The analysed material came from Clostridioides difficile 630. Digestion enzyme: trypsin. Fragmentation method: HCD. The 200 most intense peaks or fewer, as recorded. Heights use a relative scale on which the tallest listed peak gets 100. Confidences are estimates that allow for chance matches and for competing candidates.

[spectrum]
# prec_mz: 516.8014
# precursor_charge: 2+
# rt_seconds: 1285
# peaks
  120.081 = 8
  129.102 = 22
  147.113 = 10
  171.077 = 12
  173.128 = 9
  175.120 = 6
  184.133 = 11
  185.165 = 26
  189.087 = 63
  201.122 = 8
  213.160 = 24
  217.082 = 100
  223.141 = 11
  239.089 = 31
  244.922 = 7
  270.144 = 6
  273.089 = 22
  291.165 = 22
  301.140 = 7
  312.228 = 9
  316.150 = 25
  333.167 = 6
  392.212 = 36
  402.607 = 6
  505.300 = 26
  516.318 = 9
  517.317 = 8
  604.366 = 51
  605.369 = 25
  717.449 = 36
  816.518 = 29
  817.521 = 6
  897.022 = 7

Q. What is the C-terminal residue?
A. That is lysine (K).

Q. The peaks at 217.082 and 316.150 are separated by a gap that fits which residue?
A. The interval measures 99.068 and matches valine (V), residue mass 99.068.

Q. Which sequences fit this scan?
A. SEVIVITSGK
Certainty: 0.99
Close rivals: -

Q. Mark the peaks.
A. y1-H2O = 129.10; y1 = 147.11; int. VI-CO = 185.17; a2 = 189.09; int. VI = 213.16; b2 = 217.08; y3 = 291.17; int. VIV = 312.23; b3 = 316.15; y4 = 392.21; y5 = 505.30; y6 = 604.37; y6 13C = 605.37; y7 = 717.45; y8 = 816.52; y8 13C = 817.52

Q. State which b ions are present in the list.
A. b2 and b3.

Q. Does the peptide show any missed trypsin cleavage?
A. There are none.